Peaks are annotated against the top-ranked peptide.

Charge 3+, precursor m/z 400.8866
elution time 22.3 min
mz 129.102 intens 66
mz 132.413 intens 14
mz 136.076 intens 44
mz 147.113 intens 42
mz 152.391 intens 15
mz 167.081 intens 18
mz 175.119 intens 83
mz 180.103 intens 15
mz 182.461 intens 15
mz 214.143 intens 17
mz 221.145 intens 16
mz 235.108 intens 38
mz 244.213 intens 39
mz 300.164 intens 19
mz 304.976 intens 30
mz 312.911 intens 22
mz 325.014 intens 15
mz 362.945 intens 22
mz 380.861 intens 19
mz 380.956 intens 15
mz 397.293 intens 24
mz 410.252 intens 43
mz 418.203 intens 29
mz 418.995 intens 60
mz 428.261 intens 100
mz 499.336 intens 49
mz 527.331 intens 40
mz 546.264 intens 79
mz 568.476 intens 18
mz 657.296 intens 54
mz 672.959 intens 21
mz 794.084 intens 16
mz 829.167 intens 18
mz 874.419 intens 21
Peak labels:
| m/z | ion |
|---|---|
| 175.119 | y1 |
| 418.203 | y3 |
| 546.264 | y4 |
| 428.261 | b4 |
| 527.331 | b5 |
| 657.296 | y5-NH3 |
| 410.252 | b4-H2O |
| 499.336 | a5 |
Possible sequences:
* RALSVQQQDR | confident, 99%
Modified residues: none | Share of listed intensity explained: 42% | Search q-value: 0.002 | From protein: Endoplasmic reticulum chaperone BIP (EHI_199590, C4M770) | Protein positions: 296-305 | Protein's organism: Entamoeba histolytica | Precursor neutral mass: 1199.638 Da | Residues whose order the peaks leave open: R1-S4, Q8-D9

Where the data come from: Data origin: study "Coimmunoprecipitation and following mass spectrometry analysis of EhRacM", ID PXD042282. Sample species: Entamoeba histolytica HM-1:IMSS. Experimental condition: strain: HM-1:IMSS; material: trophozoites; genotype: HA-EhRacM overexpression; treatment: DSP crosslinking; medium: BIS medium; extract: anti-HA co-immunoprecipitation eluate. Cleavage enzyme: trypsin. Instrument | Orbitrap Fusion Lumos.